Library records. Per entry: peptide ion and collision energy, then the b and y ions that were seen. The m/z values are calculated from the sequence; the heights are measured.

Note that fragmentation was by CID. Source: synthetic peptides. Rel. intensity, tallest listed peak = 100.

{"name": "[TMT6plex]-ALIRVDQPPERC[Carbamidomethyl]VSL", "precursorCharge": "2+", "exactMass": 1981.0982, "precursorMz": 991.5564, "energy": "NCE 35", "peakList": {"414.291": [1, "b2"], "527.375": [2, "b3"], "561.845": [2, "b8++"], "634.334": [5, "y5"], "674.893": [6, "b10++"], "683.477": [3, "b4"], "728.372": [5, "y12++"], "752.943": [3, "b11++"], "763.377": [1, "y6"], "782.545": [3, "b5"], "832.959": [13, "b12++"], "841.456": [1, "y14++"], "860.429": [52, "y7"], "882.493": [4, "b13++"], "897.572": [100, "b6"], "926.009": [4, "b14++"], "957.482": [10, "y8"], "1025.630": [9, "b7"], "1085.541": [45, "y9"], "1299.636": [1, "y11"], "1348.779": [4, "b10"]}}

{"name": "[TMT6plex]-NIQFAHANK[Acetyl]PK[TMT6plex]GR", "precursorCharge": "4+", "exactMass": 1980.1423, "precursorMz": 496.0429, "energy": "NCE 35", "peakList": {"175.119": [3, "y1"], "286.190": [2, "y5+++"], "343.729": [6, "y4++"], "344.213": [8, "b1"], "393.570": [42, "y8+++"], "417.249": [10, "y9+++"], "428.782": [3, "y5++"], "432.573": [5, "b9+++"], "457.297": [15, "b2"], "464.924": [4, "b10+++"], "466.272": [9, "y10+++"], "470.764": [19, "b6++"], "485.803": [35, "y6++"], "506.282": [4, "b7++"], "521.322": [65, "y7++"], "546.653": [3, "y12+++"], "563.304": [2, "b8++"], "584.010": [6, "b11+++"], "585.356": [33, "b3"], "589.851": [100, "y8++"], "603.018": [15, "b12+++"], "625.370": [28, "y9++"], "648.357": [8, "b9++"], "686.451": [2, "y4"], "696.883": [2, "b10++"], "698.904": [20, "y10++"], "732.424": [13, "b4"], "762.933": [2, "y11++"], "803.461": [17, "b5"]}}

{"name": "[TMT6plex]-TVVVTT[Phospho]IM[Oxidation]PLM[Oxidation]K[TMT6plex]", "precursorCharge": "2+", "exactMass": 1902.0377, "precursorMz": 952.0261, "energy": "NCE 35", "peakList": {"331.218": [7, "b1"], "376.276": [36, "y1"], "430.286": [18, "b2"], "523.311": [6, "y2"], "529.355": [34, "b3"], "587.794": [3, "y7++"], "628.423": [62, "b4"], "636.395": [3, "y3"], "638.318": [3, "y8++"], "729.471": [30, "b5"], "733.448": [71, "y4"], "786.921": [6, "y11++"], "880.483": [100, "y5"], "993.567": [39, "y6"], "1023.569": [10, "b7"], "1170.604": [34, "b8"], "1174.581": [7, "y7"], "1267.657": [1, "b9"], "1275.629": [10, "y8"], "1374.698": [10, "y9"], "1380.741": [4, "b10"], "1473.766": [8, "y10"], "1527.776": [9, "b11"], "1572.834": [3, "y11"]}}

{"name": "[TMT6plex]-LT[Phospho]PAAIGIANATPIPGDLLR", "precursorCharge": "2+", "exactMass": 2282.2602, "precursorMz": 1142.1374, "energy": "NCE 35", "peakList": {"343.254": [6, "b1"], "401.287": [10, "y3"], "516.314": [2, "y4"], "524.268": [24, "b2"], "526.809": [2, "y10++"], "573.336": [2, "y5"], "583.830": [3, "y11++"], "619.349": [4, "y12++"], "621.321": [2, "b3"], "670.388": [25, "y6"], "675.891": [2, "y13++"], "692.358": [10, "b4"], "704.401": [1, "y14++"], "763.395": [17, "b5"], "783.472": [5, "y7"], "796.462": [6, "y16++"], "831.981": [3, "y17++"], "876.479": [15, "b6"], "880.525": [93, "y8"], "933.501": [5, "b7"], "971.014": [5, "y19++"], "981.573": [14, "y9"], "1046.585": [12, "b8"], "1052.610": [12, "y10"], "1117.622": [6, "b9"], "1166.653": [11, "y11"], "1231.665": [4, "b10"], "1237.690": [13, "y12"], "1302.702": [6, "b11"], "1350.774": [6, "y13"], "1403.750": [5, "b12"], "1407.795": [18, "y14"], "1500.802": [1, "b13"], "1520.880": [18, "y15"], "1591.917": [11, "y16"], "1613.886": [11, "b14"], "1710.939": [2, "b15"], "1760.006": [100, "y18"], "1767.961": [1, "b16"], "1882.988": [4, "b17"]}}

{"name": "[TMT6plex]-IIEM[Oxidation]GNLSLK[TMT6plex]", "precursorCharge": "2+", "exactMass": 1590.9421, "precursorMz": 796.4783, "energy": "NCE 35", "peakList": {"343.254": [80, "b1"], "376.276": [61, "y1"], "456.338": [57, "b2"], "489.360": [38, "y2"], "504.291": [1, "y7++"], "576.392": [70, "y3"], "585.381": [100, "b3"], "625.355": [1, "y9++"], "689.476": [29, "y4"], "732.416": [20, "b4"], "803.519": [13, "y5"], "860.540": [68, "y6"], "903.481": [18, "b6"], "1007.576": [42, "y7"], "1016.565": [28, "b7"], "1103.597": [21, "b8"], "1136.618": [45, "y8"], "1216.681": [20, "b9"], "1249.702": [63, "y9"]}}

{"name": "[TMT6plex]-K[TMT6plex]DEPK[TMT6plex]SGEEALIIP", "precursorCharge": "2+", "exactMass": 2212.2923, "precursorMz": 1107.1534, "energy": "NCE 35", "peakList": {"702.455": [5, "b2"], "779.956": [3, "b8++"], "831.498": [2, "b3"], "844.477": [5, "b9++"], "879.996": [7, "b10++"], "936.538": [29, "b11++"], "993.080": [70, "b12++"], "1049.622": [100, "b13++"], "1511.852": [1, "y12"]}}

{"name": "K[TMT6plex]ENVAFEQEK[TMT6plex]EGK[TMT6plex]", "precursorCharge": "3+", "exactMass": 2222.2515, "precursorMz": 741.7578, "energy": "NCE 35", "peakList": {"376.276": [29, "y1"], "386.232": [3, "b5++"], "433.297": [51, "y2"], "459.766": [6, "b6++"], "460.302": [66, "y4++"], "487.308": [29, "b2"], "524.287": [14, "b7++"], "562.340": [37, "y3"], "588.317": [9, "b8++"], "588.853": [66, "y6++"], "601.351": [29, "b3"], "653.374": [37, "y7++"], "700.419": [40, "b4"], "726.909": [71, "y8++"], "762.427": [31, "y9++"], "771.456": [34, "b5"], "811.961": [11, "y10++"], "831.467": [57, "b10++"], "868.983": [43, "y11++"], "895.988": [100, "b11++"], "918.525": [23, "b6"], "919.598": [40, "y4"], "924.499": [31, "b12++"], "933.504": [31, "y12++"], "1047.567": [43, "b7"], "1048.640": [34, "y5"], "1175.626": [9, "b8"], "1176.699": [14, "y6"], "1304.668": [20, "b9"], "1305.741": [17, "y7"], "1452.810": [6, "y8"], "1523.847": [6, "y9"]}}

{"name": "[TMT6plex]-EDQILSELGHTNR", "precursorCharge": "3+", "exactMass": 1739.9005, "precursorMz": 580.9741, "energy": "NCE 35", "peakList": {"175.119": [3, "y1"], "264.138": [8, "y4++"], "289.162": [6, "y2"], "292.649": [4, "y5++"], "349.191": [11, "y6++"], "359.213": [3, "b1"], "390.210": [20, "y3"], "413.712": [9, "y7++"], "457.228": [18, "y8++"], "474.240": [15, "b2"], "513.770": [26, "y9++"], "527.268": [34, "y4"], "570.312": [10, "y10++"], "584.290": [4, "y5"], "602.298": [57, "b3"], "634.341": [5, "y11++"], "676.356": [13, "b10++"], "691.855": [4, "y12++"], "697.374": [38, "y6"], "715.382": [100, "b4"], "726.880": [7, "b11++"], "783.902": [12, "b12++"], "826.417": [19, "y7"], "828.466": [32, "b5"], "913.449": [46, "y8"], "915.498": [10, "b6"], "1026.533": [12, "y9"], "1044.541": [21, "b7"], "1157.625": [5, "b8"], "1214.647": [8, "b9"]}}

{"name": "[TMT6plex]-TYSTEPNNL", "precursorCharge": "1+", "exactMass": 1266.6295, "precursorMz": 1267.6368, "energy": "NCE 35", "peakList": {"457.241": [3, "y4"], "494.281": [7, "b2"], "581.313": [10, "b3"], "682.361": [15, "b4"], "811.404": [100, "b5"], "908.456": [3, "b6"], "937.426": [2, "y8"], "1022.499": [8, "b7"], "1136.542": [18, "b8"]}}

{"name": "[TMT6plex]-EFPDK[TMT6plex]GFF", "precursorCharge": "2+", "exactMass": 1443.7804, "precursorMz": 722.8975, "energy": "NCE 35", "peakList": {"313.155": [2, "y2"], "359.213": [48, "b1"], "470.260": [3, "y6++"], "506.281": [54, "b2"], "538.313": [11, "b5++"], "543.795": [5, "y7++"], "566.824": [15, "b6++"], "603.334": [3, "b3"], "640.358": [100, "b7++"], "718.361": [21, "b4"], "727.434": [40, "y4"], "842.461": [4, "y5"], "939.514": [53, "y6"], "1086.582": [28, "y7"], "1132.640": [1, "b6"]}}

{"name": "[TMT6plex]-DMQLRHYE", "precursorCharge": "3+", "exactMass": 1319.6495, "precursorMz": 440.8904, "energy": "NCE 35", "peakList": {"148.060": [4, "y1"], "311.124": [22, "y2"], "345.197": [15, "b1"], "423.217": [9, "y6++"], "448.183": [2, "y3"], "476.238": [5, "b2"], "488.737": [23, "y7++"], "505.774": [100, "b6++"], "587.305": [44, "b7++"], "604.296": [7, "b3"], "717.380": [5, "b4"], "873.481": [1, "b5"]}}

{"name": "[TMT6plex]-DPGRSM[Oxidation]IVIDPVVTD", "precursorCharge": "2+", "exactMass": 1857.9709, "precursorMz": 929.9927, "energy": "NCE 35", "peakList": {"345.197": [29, "b1"], "530.282": [18, "y5"], "551.300": [1, "b8++"], "607.842": [3, "b9++"], "645.309": [2, "y6"], "655.372": [1, "b4"], "665.355": [100, "b10++"], "713.882": [3, "b11++"], "757.898": [2, "y14++"], "763.416": [18, "b12++"], "812.950": [30, "b13++"], "863.474": [10, "b14++"], "889.440": [2, "b6"], "1002.524": [1, "b7"], "1101.592": [2, "b8"], "1214.677": [5, "b9"], "1329.703": [30, "b10"], "1514.788": [20, "y14"]}}

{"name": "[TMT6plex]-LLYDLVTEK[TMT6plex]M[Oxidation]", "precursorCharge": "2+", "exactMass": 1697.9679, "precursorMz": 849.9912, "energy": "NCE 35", "peakList": {"343.254": [25, "b1"], "456.338": [29, "b2"], "523.311": [13, "y2"], "619.402": [19, "b3"], "652.354": [6, "y3"], "734.429": [100, "b4"], "753.401": [33, "y4"], "767.468": [69, "b9++"], "946.581": [33, "b6"], "965.554": [45, "y6"], "1047.629": [11, "b7"], "1080.581": [14, "y7"], "1176.671": [19, "b8"], "1243.644": [18, "y8"], "1356.728": [22, "y9"]}}